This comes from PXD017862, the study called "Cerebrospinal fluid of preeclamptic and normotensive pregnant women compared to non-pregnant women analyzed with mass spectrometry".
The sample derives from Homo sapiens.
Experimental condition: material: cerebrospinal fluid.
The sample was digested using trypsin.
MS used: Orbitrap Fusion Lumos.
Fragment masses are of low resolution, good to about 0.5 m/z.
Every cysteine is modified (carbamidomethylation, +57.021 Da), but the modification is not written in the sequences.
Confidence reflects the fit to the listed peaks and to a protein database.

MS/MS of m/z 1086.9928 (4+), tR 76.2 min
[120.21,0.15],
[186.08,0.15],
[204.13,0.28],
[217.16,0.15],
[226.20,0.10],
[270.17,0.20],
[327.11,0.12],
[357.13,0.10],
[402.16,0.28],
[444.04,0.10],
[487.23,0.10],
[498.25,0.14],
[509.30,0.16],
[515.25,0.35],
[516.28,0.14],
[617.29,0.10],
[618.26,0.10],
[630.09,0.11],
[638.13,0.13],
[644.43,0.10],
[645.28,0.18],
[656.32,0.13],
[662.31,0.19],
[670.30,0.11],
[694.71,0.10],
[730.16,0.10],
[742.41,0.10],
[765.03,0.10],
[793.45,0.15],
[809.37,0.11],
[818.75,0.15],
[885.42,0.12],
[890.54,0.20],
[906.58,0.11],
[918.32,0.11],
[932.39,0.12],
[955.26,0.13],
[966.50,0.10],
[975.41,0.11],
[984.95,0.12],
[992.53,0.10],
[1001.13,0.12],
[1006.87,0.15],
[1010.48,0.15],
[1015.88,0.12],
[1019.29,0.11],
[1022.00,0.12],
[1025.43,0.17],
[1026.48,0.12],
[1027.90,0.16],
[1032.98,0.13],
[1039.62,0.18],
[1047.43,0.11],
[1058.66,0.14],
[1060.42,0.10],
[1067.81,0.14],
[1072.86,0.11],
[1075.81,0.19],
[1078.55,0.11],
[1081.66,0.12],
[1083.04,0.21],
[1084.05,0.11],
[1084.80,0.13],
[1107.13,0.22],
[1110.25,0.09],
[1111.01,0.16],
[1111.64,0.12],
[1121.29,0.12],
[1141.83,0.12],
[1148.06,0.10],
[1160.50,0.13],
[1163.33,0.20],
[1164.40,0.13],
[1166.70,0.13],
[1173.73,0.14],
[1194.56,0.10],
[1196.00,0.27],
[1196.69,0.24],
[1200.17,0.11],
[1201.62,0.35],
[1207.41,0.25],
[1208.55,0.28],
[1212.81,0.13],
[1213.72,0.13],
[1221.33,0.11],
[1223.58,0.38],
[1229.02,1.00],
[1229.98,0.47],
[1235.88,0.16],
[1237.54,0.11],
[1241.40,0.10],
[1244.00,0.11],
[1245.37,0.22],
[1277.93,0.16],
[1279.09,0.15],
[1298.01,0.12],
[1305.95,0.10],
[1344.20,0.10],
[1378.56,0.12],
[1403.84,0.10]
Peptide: DTANLFPQTSLTLHMWPDTEGTFNVECLTTDHYTGGM(ox)K (70%); DTANLFPQTSLTLHM(ox)WPDTEGTFNVECLTTDHYTGGMK (20%)
Measured neutral mass: 4343.942 Da
Identified fragments (best match):
- y5, 509.30
- y7, 809.37
- y9, 1025.43
- y21++, 1196.69
- y24++, 1403.84
- b2, 217.16
- b4, 402.16
- b5, 515.25
- b6, 662.31
- b22++, 1229.02
- b5-NH3, 498.25
- a5, 487.23
- b6-NH3 or b12++, 645.28
- immonium F, 120.21
- b5 M+1, 516.28
- y9 M+1, 1026.48